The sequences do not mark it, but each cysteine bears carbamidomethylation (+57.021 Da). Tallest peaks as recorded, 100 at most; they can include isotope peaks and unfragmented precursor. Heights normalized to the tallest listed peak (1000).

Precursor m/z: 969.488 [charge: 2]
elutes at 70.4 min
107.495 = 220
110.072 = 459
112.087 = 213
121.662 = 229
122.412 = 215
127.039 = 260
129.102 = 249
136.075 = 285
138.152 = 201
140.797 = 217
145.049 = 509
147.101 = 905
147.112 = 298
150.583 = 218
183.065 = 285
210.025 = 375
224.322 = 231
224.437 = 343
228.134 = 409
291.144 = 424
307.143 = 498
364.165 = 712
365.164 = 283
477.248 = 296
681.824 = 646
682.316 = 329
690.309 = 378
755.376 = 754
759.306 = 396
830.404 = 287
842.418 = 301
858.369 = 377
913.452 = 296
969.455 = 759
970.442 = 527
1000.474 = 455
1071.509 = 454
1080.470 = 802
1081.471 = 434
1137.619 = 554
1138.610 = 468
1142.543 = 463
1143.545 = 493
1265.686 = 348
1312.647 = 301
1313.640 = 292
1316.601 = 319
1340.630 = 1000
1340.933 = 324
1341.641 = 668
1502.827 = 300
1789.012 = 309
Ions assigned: 755.376 = y9; 842.418 = y10; 913.452 = y11; 1000.474 = y12; 1071.509 = y13; 1142.543 = y14; 1312.647 = y16; 112.087 = immonium R-NH3; 1143.545 = y14 isotope; 1313.640 = y16 isotope
Peptide: ASSPSPVGLAASASPGGGSAGPR
ID confidence: 90%
Modified residues: none
Formula: C80H132N26O30
Cleavages seen: 7 of 22
Species: Chlamydomonas reinhardtii
Measured neutral mass: 1936.961 Da

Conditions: The sample was sourced from Chlamydomonas reinhardtii. Experimental condition: strain: 21gr (CC-1690, mt+); genotype: wild type; material: cilia. The digestion used trypsin. The instrument in this experiment was Q Exactive HF; ions were fragmented by HCD.